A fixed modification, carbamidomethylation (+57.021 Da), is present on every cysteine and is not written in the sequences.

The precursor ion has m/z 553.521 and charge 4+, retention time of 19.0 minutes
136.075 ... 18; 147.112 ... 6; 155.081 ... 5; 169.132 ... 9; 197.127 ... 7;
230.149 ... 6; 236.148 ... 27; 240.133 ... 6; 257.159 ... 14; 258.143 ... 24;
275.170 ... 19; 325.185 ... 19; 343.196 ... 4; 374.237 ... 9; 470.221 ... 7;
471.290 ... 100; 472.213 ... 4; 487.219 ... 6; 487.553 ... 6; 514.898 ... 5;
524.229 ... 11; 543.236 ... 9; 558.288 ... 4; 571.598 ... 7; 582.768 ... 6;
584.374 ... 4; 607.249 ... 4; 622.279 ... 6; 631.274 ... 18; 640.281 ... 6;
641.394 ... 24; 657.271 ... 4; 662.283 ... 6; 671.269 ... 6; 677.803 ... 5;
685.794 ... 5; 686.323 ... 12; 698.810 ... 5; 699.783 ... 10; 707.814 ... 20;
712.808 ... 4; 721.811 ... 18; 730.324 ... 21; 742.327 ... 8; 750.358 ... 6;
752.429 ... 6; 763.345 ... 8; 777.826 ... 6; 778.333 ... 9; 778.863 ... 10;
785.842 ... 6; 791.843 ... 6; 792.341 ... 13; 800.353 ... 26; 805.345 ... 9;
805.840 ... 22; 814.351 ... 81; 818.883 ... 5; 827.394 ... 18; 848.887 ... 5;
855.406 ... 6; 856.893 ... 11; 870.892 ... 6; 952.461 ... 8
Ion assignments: no ion series assigned
Peptide: no reliable match
Measured neutral mass: 2210.055 Da

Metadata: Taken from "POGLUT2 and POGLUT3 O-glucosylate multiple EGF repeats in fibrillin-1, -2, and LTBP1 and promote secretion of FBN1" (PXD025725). The sample material stems from Homo sapiens. Sample details: strain: HEK293T; material: recombinant protein purified from conditioned medium; genotype: wild type; protein: LTBP1. Cleavage enzyme: trypsin. Instrument = Q Exactive; fragmentation = HCD.